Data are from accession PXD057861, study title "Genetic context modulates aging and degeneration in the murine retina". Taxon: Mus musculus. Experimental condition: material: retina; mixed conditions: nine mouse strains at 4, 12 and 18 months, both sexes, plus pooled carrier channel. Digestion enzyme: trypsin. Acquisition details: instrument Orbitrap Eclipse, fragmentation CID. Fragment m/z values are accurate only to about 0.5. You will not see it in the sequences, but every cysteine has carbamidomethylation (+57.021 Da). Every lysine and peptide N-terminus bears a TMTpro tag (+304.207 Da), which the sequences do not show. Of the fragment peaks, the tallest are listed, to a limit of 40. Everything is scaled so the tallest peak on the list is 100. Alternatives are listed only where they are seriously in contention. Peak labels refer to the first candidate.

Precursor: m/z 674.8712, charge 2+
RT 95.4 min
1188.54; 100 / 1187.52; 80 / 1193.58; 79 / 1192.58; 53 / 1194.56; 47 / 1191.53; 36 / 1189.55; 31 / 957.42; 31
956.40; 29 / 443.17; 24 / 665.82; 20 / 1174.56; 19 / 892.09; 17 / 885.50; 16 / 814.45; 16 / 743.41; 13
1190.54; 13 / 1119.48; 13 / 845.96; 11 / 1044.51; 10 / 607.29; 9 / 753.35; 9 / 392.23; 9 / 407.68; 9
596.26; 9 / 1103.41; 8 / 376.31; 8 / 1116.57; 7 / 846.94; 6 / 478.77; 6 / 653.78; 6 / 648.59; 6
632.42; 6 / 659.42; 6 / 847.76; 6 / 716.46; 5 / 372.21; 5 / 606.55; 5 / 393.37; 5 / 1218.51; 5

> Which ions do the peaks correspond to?
y7 at 753.35; y9 at 957.42; b1 at 392.23; b3 at 596.26; b4 at 743.41; b5 at 814.45; b6 at 885.50; b7 at 956.40; b8 at 1103.41; b9 at 1174.56; precursor-H2O++ at 665.82

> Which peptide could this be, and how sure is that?
1. SGFFAAAFAR: very high